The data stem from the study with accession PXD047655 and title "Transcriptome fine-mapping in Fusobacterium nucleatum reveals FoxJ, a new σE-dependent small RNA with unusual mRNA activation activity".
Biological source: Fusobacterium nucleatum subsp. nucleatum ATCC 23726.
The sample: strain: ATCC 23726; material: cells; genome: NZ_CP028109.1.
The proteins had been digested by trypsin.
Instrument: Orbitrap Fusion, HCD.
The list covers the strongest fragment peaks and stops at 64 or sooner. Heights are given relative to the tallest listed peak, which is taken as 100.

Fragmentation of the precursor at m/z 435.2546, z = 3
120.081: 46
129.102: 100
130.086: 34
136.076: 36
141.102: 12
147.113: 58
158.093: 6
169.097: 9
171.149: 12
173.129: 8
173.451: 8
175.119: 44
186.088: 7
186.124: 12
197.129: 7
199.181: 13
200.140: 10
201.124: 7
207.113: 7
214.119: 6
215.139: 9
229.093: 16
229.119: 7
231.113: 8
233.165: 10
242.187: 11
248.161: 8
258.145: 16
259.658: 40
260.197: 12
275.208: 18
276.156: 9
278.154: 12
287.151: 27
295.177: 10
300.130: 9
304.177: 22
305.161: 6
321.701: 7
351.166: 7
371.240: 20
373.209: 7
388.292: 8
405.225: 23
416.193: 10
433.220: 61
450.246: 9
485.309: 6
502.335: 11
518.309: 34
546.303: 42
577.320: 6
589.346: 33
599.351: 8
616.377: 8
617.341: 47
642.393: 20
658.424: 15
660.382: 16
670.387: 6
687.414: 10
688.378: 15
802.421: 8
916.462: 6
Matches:
- FREIAANNLKK (confidence 0.99)
Monoisotopic mass: 1302.7408 Da | Mass error: +0.9 ppm | Cleavages seen: 9 of 10 | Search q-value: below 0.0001 | Source protein: ATP-dependent 6-phosphofructokinase (pfkA, Q8RG98) | Species: Fusobacterium nucleatum | Precursor neutral mass: 1302.742 Da
Marked peaks:
120.081	F immonium
129.102	y_1-H2O
130.086	y_1-NH3
147.113	y_1
158.093	internal AN-CO
186.088	internal AN
229.093	internal NN
242.187	internal LK
275.208	y_2
287.151	b_2-NH3
300.130	internal ANN
304.177	b_2
388.292	y_3
405.225	a_3
416.193	b_3-NH3
433.220	b_3
485.309	y_4-NH3
502.335	y_4
518.309	a_4
546.303	b_4
589.346	a_5
599.351	y_5-NH3
616.377	y_5
617.341	b_5
660.382	a_6
670.387	y_6-NH3
687.414	y_6
688.378	b_6
802.421	b_7
916.462	b_8